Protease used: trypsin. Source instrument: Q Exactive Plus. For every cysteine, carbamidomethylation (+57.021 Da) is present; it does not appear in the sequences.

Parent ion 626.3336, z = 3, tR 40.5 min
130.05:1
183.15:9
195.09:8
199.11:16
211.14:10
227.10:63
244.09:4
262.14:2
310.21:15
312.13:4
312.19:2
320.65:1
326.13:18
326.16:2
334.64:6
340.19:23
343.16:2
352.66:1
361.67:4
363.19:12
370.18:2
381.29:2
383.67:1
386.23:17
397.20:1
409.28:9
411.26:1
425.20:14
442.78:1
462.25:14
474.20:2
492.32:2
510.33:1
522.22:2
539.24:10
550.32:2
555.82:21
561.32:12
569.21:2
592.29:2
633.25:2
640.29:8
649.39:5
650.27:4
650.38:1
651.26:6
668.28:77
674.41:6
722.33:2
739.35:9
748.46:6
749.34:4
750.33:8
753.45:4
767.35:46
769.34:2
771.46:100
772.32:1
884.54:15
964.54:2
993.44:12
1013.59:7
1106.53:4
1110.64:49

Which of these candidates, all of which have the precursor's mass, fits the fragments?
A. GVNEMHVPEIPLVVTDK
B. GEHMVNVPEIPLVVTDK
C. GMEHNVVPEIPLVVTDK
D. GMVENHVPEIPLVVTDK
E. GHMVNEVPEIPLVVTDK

It is E, GHMVNEVPEIPLVVTDK.

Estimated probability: 0.99
Peak labels: 262.14 y2, 363.19 y3, 462.25 y4, 561.32 y5, 674.41 y6, 771.46 y7, 386.23 y7^2, 884.54 y8, 442.78 y8^2, 1013.59 y9, 1110.64 y10, 555.82 y10^2, 195.09 b2, 326.13 b3, 425.20 b4, 539.24 b5, 668.28 b6, 334.64 b6^2, 767.35 b7, 993.44 b9, 1106.53 b10, 753.45 y7-H2O, 522.22 b5-NH3, 650.27 b6-H2O, 651.26 b6-NH3, 749.34 b7-H2O, 750.33 b7-NH3, 397.20 a4, 640.29 a6, 739.35 a7, 183.15 internal-IP-CO, 199.11 internal-PE-CO, 211.14 internal-IP, 227.10 internal-PE, 244.09 internal-NE, 310.21 internal-PLV, 340.19 internal-PEI, 343.16 internal-VNE, 409.28 internal-PLVV, 474.20 internal-MVNE, 510.33 internal-PLVVT, 550.32 internal-PEIPL, 649.39 internal-PEIPLV